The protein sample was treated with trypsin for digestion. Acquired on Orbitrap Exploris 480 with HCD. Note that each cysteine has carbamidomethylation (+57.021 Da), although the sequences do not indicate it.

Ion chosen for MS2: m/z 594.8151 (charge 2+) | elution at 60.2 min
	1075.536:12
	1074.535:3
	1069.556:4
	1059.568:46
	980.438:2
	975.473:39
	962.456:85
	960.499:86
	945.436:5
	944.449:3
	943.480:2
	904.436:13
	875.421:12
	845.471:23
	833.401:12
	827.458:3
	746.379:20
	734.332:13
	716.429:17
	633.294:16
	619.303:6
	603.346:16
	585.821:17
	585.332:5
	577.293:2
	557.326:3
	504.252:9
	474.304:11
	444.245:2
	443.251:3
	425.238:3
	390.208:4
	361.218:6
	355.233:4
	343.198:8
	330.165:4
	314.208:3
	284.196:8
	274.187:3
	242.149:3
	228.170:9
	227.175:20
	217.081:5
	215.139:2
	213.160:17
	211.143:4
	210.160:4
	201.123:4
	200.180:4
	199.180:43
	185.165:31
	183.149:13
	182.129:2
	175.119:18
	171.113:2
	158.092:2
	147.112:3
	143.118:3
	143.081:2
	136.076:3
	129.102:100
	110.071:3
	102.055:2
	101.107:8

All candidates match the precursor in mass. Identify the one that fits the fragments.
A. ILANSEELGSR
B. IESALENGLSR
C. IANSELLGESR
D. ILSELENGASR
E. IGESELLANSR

(D)

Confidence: 0.99
Ion assignments: 962.456 (y9) | 199.180 (a2) | 227.175 (b2) | 746.379 (y7) | 175.119 (y1) | 633.294 (y6) | 875.421 (y8) | 1075.536 (y10) | 504.252 (y5) | 330.165 (LSE internal) | 390.208 (y4) | 944.449 (y9-H2O) | 443.251 (b4) | 314.208 (b3) | 425.238 (b4-H2O) | 158.092 (y1-NH3) | 102.055 (imm(E))
Another precursor seems to contribute: KVDELELSVR/2 at m/z 594.34, with 228.170 (b2) | 274.187 (y2) | 343.198 (b3) | 361.218 (y3) | 474.304 (y4) | 603.346 (y5) | 716.429 (y6) | 845.471 (y7) | 960.499 (y8) | 1059.568 (y9)